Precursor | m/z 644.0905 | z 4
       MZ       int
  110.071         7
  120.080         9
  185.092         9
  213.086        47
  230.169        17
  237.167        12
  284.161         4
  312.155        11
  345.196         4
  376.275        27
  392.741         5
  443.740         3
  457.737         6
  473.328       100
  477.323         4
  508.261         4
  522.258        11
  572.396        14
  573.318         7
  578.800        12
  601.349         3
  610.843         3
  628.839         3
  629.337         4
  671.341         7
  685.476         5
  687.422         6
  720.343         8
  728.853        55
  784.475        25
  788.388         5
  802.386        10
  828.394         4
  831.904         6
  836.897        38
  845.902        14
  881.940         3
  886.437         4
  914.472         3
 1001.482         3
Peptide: (tmt)-DREFHELQGDFSVPDVPK(tmt), very strong, 99%
PTMs: a TMT 6/10/11-plex tag on the N-terminus and a TMT 6/10/11-plex tag on K18
Elemental formula: C110[13C]8H179N27[15N]2O35
Precursor mass error: +0.1 ppm
Explained intensity: 89%
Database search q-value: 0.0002
Neutral mass: 2572.333 Da
Order not shown by the fragments: R2-H5, Q8-G9
Interpreted peaks: 110.071 (imm. H), 120.080 (imm. F), 185.092 (int PD-CO), 213.086 (int PD), 230.169 (cleaved tag), 237.167 (y2^2+), 284.161 (int SVP), 312.155 (int VPD), 345.196 (b1), 376.275 (y1), 392.741 (y5^2+), 457.737 (b5^2+), 473.328 (y2), 522.258 (b6^2+), 572.396 (y3), 578.800 (b7^2+), 671.341 (b9^2+), 687.422 (y4), 720.343 (b10-NH3^2+), 728.853 (b10^2+), 784.475 (y5), 802.386 (b11^2+), 836.897 (b12-H2O^2+), 845.902 (b12^2+), 886.437 (b13-H2O^2+), 914.472 (b5), 1001.482 (b15^2+)

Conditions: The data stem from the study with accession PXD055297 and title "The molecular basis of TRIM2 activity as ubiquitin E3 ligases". Species listed for the study: Homo sapiens and Mus musculus. The study identifies ubiquitination substrates of the E3 ligase TRIM2 with ubiquitin-specific proximity labelling and TMT proteomics in transfected HEK293-T cells, maps TMEM106B ubiquitination sites and interactors, and profiles the full proteome of wild type versus TRIM2/TRIM3 double knockout mouse stem cell-derived neurons. Experimental condition: method: TMT isobaric labelling, high pH reversed-phase fractionation, nanoLC-MS/MS DDA; fraction: fraction 10. The enzyme used for digestion was trypsin. MS2 fragmentation method: HCD.